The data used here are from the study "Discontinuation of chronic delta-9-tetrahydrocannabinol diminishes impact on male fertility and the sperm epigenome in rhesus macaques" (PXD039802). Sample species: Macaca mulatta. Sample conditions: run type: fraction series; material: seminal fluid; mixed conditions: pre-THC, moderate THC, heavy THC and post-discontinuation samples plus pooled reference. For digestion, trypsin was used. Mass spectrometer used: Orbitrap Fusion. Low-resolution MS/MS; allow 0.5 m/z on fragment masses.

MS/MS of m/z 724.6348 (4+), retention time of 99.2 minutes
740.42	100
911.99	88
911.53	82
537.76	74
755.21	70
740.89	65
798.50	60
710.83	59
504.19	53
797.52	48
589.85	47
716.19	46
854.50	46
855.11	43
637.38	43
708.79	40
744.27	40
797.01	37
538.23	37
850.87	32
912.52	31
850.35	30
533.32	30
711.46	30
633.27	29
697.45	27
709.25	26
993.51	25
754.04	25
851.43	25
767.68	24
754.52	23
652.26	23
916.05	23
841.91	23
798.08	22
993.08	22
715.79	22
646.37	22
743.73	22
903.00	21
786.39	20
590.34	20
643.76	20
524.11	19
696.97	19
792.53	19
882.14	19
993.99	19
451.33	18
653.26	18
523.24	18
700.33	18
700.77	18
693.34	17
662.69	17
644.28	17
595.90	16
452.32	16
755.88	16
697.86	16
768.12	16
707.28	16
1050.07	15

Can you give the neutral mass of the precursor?
Taking the proton mass 1.00728 off the m/z and then multiplying by 4 gives 2894.510 Da.

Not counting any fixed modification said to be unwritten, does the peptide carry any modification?
Yes. Modification list: a TMTpro tag on the N-terminus, carbamidomethylation on C4 and a TMTpro tag on K14.

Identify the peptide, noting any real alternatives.
[TMTpro]-FANC[Carbamidomethyl]NYNDISTLLK[TMTpro]ESELR
Certainty: near certain, 99%

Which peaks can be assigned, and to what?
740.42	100 y10++
911.99	88 y13++
911.53	82 ?
537.76	74 ?
755.21	70 ?
740.89	65 ?
798.50	60 ?
710.83	59 ?
504.19	53 y4+
797.52	48 ?
589.85	47 ?
716.19	46 ?
854.50	46 y12++
855.11	43 ?
637.38	43 b3+
708.79	40 b9++
744.27	40 ?
797.01	37 y11++
538.23	37 ?
850.87	32 ?
912.52	31 ?
850.35	30 ?
533.32	30 ?
711.46	30 ?
633.27	29 y5+
697.45	27 ?
709.25	26 ?
993.51	25 ?
754.04	25 ?
851.43	25 ?
767.68	24 ?
754.52	23 ?
652.26	23 ?
916.05	23 b13++
841.91	23 ?
798.08	22 ?
993.08	22 y14++
715.79	22 ?
646.37	22 ?
743.73	22 ?
903.00	21 ?
786.39	20 ?
590.34	20 ?
643.76	20 ?
524.11	19 ?
696.97	19 y9++
792.53	19 ?
882.14	19 ?
993.99	19 ?
451.33	18 ?
653.26	18 ?
523.24	18 b2+
700.33	18 ?
700.77	18 ?
693.34	17 ?
662.69	17 ?
644.28	17 ?
595.90	16 ?
452.32	16 ?
755.88	16 ?
697.86	16 ?
768.12	16 ?
707.28	16 ?
1050.07	15 y15++

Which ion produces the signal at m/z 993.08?
m/z 993.08 is assigned as y14++, that is, the last 14 residues (YNDISTLLKESELR), charge 2+.

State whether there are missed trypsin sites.
After K14; 1 in total.

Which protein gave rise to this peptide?
CD59 glycoprotein (C14H11orf91, A0A5F8AJX4), residues 133 to 151 (not unique: other genes encoding it, 1).

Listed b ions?
b2, b3, b9 and b13.